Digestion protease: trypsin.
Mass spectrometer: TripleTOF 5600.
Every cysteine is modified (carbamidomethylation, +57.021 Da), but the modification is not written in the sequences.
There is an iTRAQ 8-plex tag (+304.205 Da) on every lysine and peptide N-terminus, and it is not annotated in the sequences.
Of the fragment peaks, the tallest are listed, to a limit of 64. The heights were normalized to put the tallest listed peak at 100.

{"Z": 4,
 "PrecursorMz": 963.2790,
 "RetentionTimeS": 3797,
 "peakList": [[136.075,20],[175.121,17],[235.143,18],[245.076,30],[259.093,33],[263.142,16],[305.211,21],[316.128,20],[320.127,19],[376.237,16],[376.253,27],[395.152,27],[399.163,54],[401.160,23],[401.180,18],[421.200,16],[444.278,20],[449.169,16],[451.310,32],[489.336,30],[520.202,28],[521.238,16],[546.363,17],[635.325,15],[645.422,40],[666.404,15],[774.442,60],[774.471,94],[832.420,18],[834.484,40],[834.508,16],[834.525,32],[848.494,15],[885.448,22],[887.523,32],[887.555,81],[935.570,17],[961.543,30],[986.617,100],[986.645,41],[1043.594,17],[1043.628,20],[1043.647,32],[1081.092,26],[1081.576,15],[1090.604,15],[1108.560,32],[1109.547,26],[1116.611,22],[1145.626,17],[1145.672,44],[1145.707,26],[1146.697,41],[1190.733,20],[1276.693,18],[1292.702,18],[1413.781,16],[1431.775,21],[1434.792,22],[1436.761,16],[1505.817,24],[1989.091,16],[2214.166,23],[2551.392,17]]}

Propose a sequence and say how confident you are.
AIGVELVGFDEAIATADFISLHMPLTPATNK
Estimated confidence: confident

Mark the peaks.
986.62 = b(7), 774.47 = b(5), 887.56 = b(6), 1145.67 = y(8), 645.42 = b(4), 451.31 = y(1), 1043.65 = b(8), 489.34 = b(2), 376.25 = b(1), 1081.09 = y(17)(2+), 1505.82 = b(12), 2214.17 = y(18)-H2O, 1116.61 = y(18)(2+), 1434.79 = b(11), 1190.73 = b(9), 320.13 = int(GFD), 546.36 = b(3), 935.57 = y(6), 1989.09 = y(15), 1413.78 = y(10), 449.17 = int(GFDE), 834.51 = y(5), 666.40 = y(3)

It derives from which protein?
D-3-phosphoglycerate dehydrogenase (Ahy_B09g099960, A0A444XV99), residues 236 to 266; the same sequence is also encoded elsewhere (other genes: 1).

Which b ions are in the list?
b1, b2, b3, b4, b5, b6, b7, b8, b9, b11 and b12.

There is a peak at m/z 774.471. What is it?
That's b(5) at m/z 774.471, in other words the first 5 residues (AIGVE), charge 1+.